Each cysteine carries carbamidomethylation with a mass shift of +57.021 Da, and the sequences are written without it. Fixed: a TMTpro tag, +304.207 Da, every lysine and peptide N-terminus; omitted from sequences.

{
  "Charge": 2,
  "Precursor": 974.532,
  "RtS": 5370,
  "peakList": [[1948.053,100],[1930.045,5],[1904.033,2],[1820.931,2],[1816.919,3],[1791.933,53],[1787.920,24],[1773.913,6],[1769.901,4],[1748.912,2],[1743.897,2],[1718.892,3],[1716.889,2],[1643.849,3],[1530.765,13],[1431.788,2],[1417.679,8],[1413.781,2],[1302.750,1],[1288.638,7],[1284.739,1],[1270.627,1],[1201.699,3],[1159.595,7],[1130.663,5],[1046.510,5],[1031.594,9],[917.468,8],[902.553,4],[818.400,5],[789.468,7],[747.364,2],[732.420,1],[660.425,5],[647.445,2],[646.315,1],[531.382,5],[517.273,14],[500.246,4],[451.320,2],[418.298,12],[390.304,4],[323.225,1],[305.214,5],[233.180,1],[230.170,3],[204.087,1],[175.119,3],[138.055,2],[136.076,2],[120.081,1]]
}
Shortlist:
- LLEELEVATEPTGSR (0.99)
PTMs: only the fixed ones
Elemental formula: C78[13C]7H143N19[15N]2O30
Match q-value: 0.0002
Protein match: Immunoglobulin-binding protein 1 (Igbp1, O08836)
Position in protein: 23-37
Species: Rattus norvegicus
Interpreted peaks:
y1	175.119
y5	517.273
y6	646.315
y7	747.364
y8	818.400
y9	917.468
y10	1046.510
y11	1159.595
y12	1288.638
y13	1417.679
y14	1530.765
b1	418.298
b2	531.382
b3	660.425
b4	789.468
b5	902.553
b6	1031.594
b7	1130.663
b8	1201.699
b9	1302.750
b10	1431.788
y5-17	500.246
y12-18	1270.627
b9-18	1284.739
b10-18	1413.781
a1	390.304
parent	1948.053
tag ion	305.214

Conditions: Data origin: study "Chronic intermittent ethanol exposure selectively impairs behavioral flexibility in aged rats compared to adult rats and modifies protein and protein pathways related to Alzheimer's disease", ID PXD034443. This one is from Rattus norvegicus. Sample conditions: material: hippocampus; time: young adult (8 weeks old at start); tmt mix: ethanol gavage and water gavage rats; fraction: 17. Digested with trypsin. Which instrument? Q Exactive HF.